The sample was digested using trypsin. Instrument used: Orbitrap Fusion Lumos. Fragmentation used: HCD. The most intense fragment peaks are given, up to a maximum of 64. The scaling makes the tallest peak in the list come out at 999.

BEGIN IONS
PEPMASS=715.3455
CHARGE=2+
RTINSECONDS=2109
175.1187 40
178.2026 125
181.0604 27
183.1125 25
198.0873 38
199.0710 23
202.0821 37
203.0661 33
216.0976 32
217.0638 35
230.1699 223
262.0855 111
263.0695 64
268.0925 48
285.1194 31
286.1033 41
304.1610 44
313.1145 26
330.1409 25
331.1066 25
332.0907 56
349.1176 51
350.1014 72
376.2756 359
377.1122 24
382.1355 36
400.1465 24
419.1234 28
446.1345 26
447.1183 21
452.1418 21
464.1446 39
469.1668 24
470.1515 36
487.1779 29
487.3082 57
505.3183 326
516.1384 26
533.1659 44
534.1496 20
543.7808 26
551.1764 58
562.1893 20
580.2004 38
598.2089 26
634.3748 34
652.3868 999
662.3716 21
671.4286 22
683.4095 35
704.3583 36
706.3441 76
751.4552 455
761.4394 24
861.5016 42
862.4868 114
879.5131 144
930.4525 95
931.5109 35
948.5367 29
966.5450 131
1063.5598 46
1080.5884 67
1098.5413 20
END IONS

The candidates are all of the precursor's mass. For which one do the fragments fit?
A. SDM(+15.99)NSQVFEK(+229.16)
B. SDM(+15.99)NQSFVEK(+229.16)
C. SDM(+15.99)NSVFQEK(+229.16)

(A)
b and y ions matched: 11 for A, 8 for B and 9 for C.

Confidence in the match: 99%
Ions assigned: internal SQ-H2O 198.0873, internal NS 202.0821, b2 203.0661, internal SQ 216.0976, whole tag 230.1699, internal M(+15.99)N 262.0855, internal DM(+15.99) 263.0695, b3-CH4SO 286.1033, internal NSQ 330.1409, internal M(+15.99)NS-H2O 331.1066, b3-H2O 332.0907, internal M(+15.99)NS 349.1176, b3 350.1014, y1 376.2756, internal DM(+15.99)N 377.1122, b4-CH4SO 400.1465, b4-H2O 446.1345, b4-NH3 447.1183, b4 464.1446, b5-CH4SO 487.1779, y2-H2O 487.3082, y2 505.3183, b5-H2O 533.1659, b5-NH3 534.1496, b5 551.1764, y3-H2O 634.3748, y3 652.3868, parent-H2O^2 706.3441, y4 751.4552, y5-H2O 861.5016, y5-NH3 862.4868, y5 879.5131, y6-H2O 948.5367, y6 966.5450, y7-NH3 1063.5598, y7 1080.5884